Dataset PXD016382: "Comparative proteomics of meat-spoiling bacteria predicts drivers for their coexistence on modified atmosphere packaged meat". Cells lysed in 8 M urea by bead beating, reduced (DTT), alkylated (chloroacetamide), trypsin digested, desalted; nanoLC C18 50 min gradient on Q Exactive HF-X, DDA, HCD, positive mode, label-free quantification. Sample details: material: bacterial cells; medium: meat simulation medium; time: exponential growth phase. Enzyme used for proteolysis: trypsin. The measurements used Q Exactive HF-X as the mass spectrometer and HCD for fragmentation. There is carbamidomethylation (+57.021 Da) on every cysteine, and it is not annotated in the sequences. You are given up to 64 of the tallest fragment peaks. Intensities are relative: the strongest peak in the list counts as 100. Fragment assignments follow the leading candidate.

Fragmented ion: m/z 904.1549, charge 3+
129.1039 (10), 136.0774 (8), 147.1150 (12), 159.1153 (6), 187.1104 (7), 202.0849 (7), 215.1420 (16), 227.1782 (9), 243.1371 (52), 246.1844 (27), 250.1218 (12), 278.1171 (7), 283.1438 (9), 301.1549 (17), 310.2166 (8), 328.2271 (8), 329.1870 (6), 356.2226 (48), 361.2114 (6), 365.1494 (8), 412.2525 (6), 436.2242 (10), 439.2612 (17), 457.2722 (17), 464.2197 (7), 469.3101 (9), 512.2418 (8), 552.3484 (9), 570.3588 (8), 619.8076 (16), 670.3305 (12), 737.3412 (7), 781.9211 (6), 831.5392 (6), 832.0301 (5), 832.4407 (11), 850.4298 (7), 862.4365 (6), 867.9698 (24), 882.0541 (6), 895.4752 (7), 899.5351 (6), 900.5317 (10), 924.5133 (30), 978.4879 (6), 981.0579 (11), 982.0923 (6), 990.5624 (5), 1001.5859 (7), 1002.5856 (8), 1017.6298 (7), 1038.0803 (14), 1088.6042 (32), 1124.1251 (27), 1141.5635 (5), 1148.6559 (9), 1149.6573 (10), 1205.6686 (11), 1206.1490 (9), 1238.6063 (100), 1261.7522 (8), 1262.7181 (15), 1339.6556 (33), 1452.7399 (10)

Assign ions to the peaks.
147.1150 is y1 +K | 246.1844 is y2 +V | 361.2114 is y3 +D | 990.5624 is y9 | 781.9211 is y14 2+ | 867.9698 is y16 2+ +AT | 924.5133 is y17 2+ +L | 981.0579 is y18 2+ +L | 1038.0803 is y19 2+ +N | 1088.6042 is y20 2+ +T | 1124.1251 is y21 2+ +A | 187.1104 is b2 +VS | 301.1549 is b3 +N | 464.2197 is b4 +Y | 129.1039 is y1-H2O | 457.2722 is y4-NH3 | 283.1438 is b3-H2O | 159.1153 is a2 | 436.2242 is a4 | 329.1870 is TNL internal | 365.1494 is SNY internal | 136.0774 is imm. Y

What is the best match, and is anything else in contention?
VSNYATNLLATTQETLKETTGLDVK 99%
Probable co-eluting peptide: IELLTPYQINMDMVK, charge 2, m/z 904.48; its peaks: 243.1371 is b2 | 356.2226 is b3 | 469.3101 is b4 | 570.3588 is b5 | 737.3412 is y6 | 850.4298 is y7 | 978.4879 is y8 | 1238.6063 is y10 | 1339.6556 is y11 | 1452.7399 is y12